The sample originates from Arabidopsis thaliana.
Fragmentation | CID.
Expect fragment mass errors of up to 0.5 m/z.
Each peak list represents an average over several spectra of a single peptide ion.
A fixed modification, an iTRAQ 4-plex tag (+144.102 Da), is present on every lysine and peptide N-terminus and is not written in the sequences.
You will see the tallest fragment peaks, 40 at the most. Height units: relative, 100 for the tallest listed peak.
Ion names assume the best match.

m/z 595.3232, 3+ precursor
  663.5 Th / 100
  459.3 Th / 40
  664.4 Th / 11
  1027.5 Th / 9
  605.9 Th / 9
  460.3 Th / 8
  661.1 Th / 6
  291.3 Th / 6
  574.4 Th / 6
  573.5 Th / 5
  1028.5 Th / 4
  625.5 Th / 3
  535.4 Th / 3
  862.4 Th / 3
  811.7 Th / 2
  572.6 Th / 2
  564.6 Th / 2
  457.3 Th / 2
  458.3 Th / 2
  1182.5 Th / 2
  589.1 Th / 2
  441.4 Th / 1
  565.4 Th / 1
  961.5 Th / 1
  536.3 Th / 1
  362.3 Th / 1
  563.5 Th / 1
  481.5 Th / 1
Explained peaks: b10++ = 663.5 | y3 = 459.3 | b9++ = 605.9 | y3 isotope = 460.3 | y10++ = 661.1 | y1 = 291.3 | y4 = 574.4 | y9++ = 625.5 | b4 = 535.4 | y6 = 961.5 | b4 isotope = 536.3 | y2 = 362.3
Putative peptide: GYVASNSKDDPAK
Chance of being right: 99%
Elemental formula: C69[13C]9H126N19[15N]3O25
Calculated mass: 1782.9477 Da
Matched intensity: 79%
Bond coverage: 7 of 12